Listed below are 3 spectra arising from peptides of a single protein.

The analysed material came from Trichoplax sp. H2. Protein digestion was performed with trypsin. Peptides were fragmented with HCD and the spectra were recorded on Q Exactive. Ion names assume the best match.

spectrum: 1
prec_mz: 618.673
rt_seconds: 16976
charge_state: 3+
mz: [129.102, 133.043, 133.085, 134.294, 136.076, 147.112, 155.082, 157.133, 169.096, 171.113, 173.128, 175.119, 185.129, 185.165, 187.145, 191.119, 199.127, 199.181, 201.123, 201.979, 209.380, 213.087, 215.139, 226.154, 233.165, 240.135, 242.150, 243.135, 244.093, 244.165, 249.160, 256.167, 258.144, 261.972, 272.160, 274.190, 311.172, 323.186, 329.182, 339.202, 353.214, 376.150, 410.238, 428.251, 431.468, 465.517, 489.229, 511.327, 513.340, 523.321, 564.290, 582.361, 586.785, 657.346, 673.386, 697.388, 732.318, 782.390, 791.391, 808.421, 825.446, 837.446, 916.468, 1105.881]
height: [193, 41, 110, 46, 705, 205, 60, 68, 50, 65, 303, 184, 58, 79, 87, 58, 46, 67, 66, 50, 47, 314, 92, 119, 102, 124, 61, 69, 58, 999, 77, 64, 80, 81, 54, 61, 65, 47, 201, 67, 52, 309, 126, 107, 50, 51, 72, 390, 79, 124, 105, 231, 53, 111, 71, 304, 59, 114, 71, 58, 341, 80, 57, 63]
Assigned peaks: 147.112 = y1, 244.165 = y2, 511.327 = y5, 256.167 = y5(2+), 582.361 = y6, 697.388 = y7, 825.446 = y8, 657.346 = y12(2+), 171.113 = b2, 258.144 = b3, 916.468 = b9, 129.102 = y1-H2O, 226.154 = y2-H2O, 199.127 = y4-NH3(2+), 808.421 = y8-NH3, 240.135 = b3-H2O, 353.214 = b4-H2O, 523.321 = b6-H2O, 155.082 = internal-PG, 157.133 = internal-IA-CO, 169.096 = internal-AP, 173.128 = internal-SI-CO, 185.129 = internal-IA, 201.123 = internal-SI, 213.087 = internal-PD, 242.150 = internal-IQ, 244.093 = internal-QD, 272.160 = internal-SIA, 329.182 = internal-GSIA, 339.202 = internal-APGL, 376.150 = internal-PDY, 732.318 = internal-PDYIQD, 136.076 = immonium Y
Plausible peptides: {"IGSIAVPDYIQDAPGLPK": "very strong, 98%"}

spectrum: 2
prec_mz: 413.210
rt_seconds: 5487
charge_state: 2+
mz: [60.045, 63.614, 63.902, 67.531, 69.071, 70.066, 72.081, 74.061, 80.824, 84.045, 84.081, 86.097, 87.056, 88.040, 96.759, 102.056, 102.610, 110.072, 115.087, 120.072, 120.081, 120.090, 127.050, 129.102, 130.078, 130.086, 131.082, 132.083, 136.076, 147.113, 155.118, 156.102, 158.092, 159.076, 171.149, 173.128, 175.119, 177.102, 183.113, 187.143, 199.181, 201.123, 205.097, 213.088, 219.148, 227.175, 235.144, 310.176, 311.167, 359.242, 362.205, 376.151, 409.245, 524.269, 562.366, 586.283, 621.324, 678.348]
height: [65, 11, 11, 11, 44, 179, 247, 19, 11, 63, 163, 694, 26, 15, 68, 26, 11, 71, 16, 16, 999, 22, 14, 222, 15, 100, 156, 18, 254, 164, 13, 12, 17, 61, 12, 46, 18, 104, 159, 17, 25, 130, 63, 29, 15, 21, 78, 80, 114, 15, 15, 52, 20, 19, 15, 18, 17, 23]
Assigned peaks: 147.113 = y1, 409.245 = y3, 524.269 = y4, 621.324 = y5, 311.167 = y5(2+), 678.348 = y6, 205.097 = b2, 129.102 = y1-H2O, 130.086 = y1-NH3, 177.102 = a2, 213.088 = internal-PD, 376.151 = internal-PDY, 70.066 = immonium P, 72.081 = immonium V, 84.081 = immonium K-NH3, 88.040 = immonium D, 120.081 = immonium F, 136.076 = immonium Y
Plausible peptides: {"FGPDYVK": "very strong, 98%"}

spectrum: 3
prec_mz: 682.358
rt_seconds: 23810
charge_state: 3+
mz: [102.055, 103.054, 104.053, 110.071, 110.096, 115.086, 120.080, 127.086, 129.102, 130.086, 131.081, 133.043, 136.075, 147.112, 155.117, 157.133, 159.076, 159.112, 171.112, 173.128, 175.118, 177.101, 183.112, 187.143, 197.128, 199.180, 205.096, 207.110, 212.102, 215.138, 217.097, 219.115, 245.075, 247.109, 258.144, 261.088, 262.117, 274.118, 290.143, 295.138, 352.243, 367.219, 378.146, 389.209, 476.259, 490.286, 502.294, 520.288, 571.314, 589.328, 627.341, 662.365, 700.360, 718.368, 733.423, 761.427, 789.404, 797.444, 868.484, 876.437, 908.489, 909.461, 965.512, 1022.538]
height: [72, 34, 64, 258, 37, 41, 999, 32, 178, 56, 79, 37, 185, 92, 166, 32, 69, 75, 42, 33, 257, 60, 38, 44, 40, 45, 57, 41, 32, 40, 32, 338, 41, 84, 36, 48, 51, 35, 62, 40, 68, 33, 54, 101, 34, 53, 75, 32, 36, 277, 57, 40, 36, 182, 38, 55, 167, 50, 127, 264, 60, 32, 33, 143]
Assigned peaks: 175.118 = y1, 290.143 = y2, 389.209 = y3, 502.294 = y4, 589.328 = y5, 718.368 = y6, 789.404 = y7, 876.437 = y8, 171.112 = b2, 476.259 = b5, 662.365 = b7, 761.427 = b8, 908.489 = b9, 965.512 = b10, 1022.538 = b11, 571.314 = y5-H2O, 700.360 = y6-H2O, 131.081 = internal-SA-CO, 159.076 = internal-SA, 177.101 = internal-FG-CO, 205.096 = internal-FG, 262.117 = internal-FGG, 520.288 = internal-PHSVV, 102.055 = immonium E, 110.071 = immonium H, 120.080 = immonium F
Plausible peptides: {"IGAPHSVVFGGFSAESLVDR": "strong, 90%"}

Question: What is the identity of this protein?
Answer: Acetyl-coenzyme A synthetase (TRIADDRAFT_27464, B3S2N4, Trichoplax adhaerens).

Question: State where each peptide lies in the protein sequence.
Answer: IGAPHSVVFGGFSAESLVDR (169-188), FGPDYVK (398-404), IGSIAVPDYIQDAPGLPK (618-635).

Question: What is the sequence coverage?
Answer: Out of 680 residues, 45; that is 7%.